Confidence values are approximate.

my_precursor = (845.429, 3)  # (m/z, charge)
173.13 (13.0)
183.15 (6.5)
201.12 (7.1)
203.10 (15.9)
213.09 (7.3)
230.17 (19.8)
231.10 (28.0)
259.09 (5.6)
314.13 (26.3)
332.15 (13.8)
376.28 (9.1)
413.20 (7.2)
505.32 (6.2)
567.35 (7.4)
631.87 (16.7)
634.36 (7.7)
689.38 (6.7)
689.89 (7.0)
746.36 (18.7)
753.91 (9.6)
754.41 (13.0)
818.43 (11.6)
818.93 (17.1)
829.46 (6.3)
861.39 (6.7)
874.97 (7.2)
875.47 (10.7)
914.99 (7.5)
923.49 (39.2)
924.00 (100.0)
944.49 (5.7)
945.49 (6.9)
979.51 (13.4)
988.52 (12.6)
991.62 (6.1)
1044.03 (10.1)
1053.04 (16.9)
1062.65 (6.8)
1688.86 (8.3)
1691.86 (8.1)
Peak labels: 376.28 = y1 +K(+229.16); 505.32 = y2 +E; 634.36 = y3 +E; 991.62 = y4 +K(+229.16); 1062.65 = y5 +A; 567.35 = y6 2+ +A; 631.87 = y7 2+ +E; 689.38 = y8 2+ +D; 753.91 = y9 2+ +E; 818.43 = y10 2+ +E; 874.97 = y11 2+ +L; 923.49 = y12 2+ +P; 231.10 = b2 +TE; 332.15 = b3 +T; 979.51 = y13-NH3 2+; 1044.03 = y14-NH3 2+; 213.09 = b2-H2O; 314.13 = b3-H2O; 413.20 = b4-H2O; 203.10 = a2; 173.13 = int. TV-CO; 201.12 = int. TV; 259.09 = int. EE; 230.17 = whole tag; 689.89 = y8 2+ iso1; 754.41 = y9 2+ iso1; 818.93 = y10 2+ iso1; 875.47 = y11 2+ iso1
Peptide: TETVEEPLEEDEAAK(+229.16)EEK(+229.16) 0.99
PTMs: a TMT 6/10/11-plex tag on K15 and a TMT 6/10/11-plex tag on K18
Formula: C102[13C]8H178N22[15N]2O43
Monoisotopic mass: 2533.2689 Da
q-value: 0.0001
Protein's organism: Mus musculus
Residues whose order the peaks leave open: T1-E2, V4-E6

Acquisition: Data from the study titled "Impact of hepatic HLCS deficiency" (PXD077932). Organism(s): Mus musculus. Recorded for this sample: run type: fraction series; material: liver; genotype: Hlcs floxed; time: 24 h fasted; tmt mix: eGFP-injected control and iCre-injected Hlcs liver knockout; fraction: 18. The proteins had been digested by trypsin. For these measurements the instrument was Orbitrap Fusion Lumos and fragmentation was done by HCD.